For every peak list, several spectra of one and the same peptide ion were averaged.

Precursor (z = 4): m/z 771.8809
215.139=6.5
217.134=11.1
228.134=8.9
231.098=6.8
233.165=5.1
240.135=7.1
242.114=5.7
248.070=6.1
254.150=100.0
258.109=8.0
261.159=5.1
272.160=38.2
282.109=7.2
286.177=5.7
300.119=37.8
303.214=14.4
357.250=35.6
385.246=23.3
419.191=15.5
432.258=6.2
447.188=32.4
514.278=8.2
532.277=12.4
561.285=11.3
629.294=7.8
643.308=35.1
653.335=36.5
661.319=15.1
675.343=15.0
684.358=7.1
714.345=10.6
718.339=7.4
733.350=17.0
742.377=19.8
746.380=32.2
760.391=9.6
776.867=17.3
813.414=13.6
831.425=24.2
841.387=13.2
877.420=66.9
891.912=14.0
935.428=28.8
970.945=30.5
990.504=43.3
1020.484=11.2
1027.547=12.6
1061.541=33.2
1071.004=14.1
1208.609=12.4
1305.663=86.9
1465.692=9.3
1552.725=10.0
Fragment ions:
254.15	b3-H2O
1305.66	y11
877.42	y7
990.50	y8
272.16	b3
300.12	int. PSD
653.34	y11++
357.25	a4
1061.54	y9
447.19	int. PSDF
746.38	y6
970.95	y17++
935.43	y16++
831.43	b8
385.25	b4
776.87	y13++
733.35	y12++
661.32	int. PSDFIT
675.34	y5
303.21	y2
1071.00	y19++
891.91	y15++
813.41	b8-H2O
841.39	y14++
1027.55	b10-H2O
1208.61	y10
1020.48	y18++
714.35	y19+++
1552.73	y13
1465.69	y12
282.11	int. PSD-H2O
684.36	b7
231.10	int. TE
215.14	int. IT
432.26	y3
248.07	int. SC[+57.0215]
286.18	int. TAI
261.16	int. FI
233.17	int. FI-CO
Interpretation: VTAIPSDFITVASTESC[+57.0215]PFAIMANEEKR - 99%
Modified residues: carbamidomethylation on C17; Molecular formula: C134H214N34O45S2; Calculated mass: 3083.4944 Da; From protein: GMP synthase [glutamine-hydrolyzing] (guaA, P04079); Taxon: Escherichia coli

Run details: The sample comes from Escherichia coli. Fragmentation = HCD.